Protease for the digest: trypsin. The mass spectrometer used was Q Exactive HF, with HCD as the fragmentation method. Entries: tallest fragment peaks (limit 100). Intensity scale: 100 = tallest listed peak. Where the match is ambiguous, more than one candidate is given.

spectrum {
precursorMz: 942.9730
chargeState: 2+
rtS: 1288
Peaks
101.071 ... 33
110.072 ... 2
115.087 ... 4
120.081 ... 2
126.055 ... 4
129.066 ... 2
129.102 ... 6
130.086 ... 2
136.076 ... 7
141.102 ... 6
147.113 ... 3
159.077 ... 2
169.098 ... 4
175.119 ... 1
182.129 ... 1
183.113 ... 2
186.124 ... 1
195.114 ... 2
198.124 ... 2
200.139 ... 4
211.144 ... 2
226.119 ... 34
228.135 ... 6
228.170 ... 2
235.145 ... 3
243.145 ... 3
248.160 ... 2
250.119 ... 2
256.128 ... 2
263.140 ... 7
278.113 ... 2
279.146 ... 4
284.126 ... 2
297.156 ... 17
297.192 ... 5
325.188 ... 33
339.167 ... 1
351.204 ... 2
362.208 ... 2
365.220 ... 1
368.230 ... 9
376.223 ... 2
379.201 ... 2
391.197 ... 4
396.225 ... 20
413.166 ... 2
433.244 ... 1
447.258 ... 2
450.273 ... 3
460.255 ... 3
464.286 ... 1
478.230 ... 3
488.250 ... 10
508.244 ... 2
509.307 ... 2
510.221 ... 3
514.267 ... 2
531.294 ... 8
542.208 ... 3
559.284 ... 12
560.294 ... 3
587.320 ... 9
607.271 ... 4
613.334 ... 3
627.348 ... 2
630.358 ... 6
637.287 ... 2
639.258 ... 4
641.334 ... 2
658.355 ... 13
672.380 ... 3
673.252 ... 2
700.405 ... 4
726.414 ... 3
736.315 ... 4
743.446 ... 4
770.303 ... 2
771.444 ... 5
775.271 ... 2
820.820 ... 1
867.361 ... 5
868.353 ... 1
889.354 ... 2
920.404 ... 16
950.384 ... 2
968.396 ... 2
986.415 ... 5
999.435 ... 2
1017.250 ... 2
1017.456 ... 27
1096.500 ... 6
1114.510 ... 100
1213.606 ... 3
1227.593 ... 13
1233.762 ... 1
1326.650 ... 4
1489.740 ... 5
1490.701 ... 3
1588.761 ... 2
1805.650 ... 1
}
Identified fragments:
y1 147.113
y2 248.160
y3 379.201
y4 508.244
y5 637.287
y7 920.404
y8 1017.456
y9 1114.510
y10 1227.593
y11 1326.650
b2 169.098
b3 297.156
b4 396.225
b5 559.284
b6 658.355
b7 771.444
y1-H2O 129.102
y1-NH3 130.086
y9-H2O 1096.500
b3-H2O 279.146
b6-NH3 641.334
a2 141.102
a4 368.230
a5 531.294
a6 630.358
a7 743.446
internal PP 195.114
internal PQ-CO 198.124
internal QV-CO 200.139
internal LP 211.144
internal PQ 226.119
internal QV 228.135
internal VY-CO 235.145
internal PE[Carbamidomethyl]-CO 256.128
internal VY 263.140
internal PE[Carbamidomethyl] 284.126
internal PQV 325.188
internal VYV 362.208
internal YVL 376.223
internal QVY 391.197
internal PE[Carbamidomethyl]E 413.166
internal PPPE[Carbamidomethyl] 478.230
internal PQVY 488.250
internal PPE[Carbamidomethyl]E 510.221
internal PE[Carbamidomethyl]EE 542.208
internal PQVYV 587.320
internal PPPE[Carbamidomethyl]E 607.271
internal PPE[Carbamidomethyl]EE 639.258
internal PE[Carbamidomethyl]EEM 673.252
internal PQVYVL 700.405
internal PPPE[Carbamidomethyl]EE 736.315
internal PPE[Carbamidomethyl]EEM 770.303
immonium Q 101.071
immonium Y 136.076
Assignment: APQVYVLPPPE[Carbamidomethyl]EEMTK
Assignment confidence: 70%
Precursor neutral mass: 1883.931 Da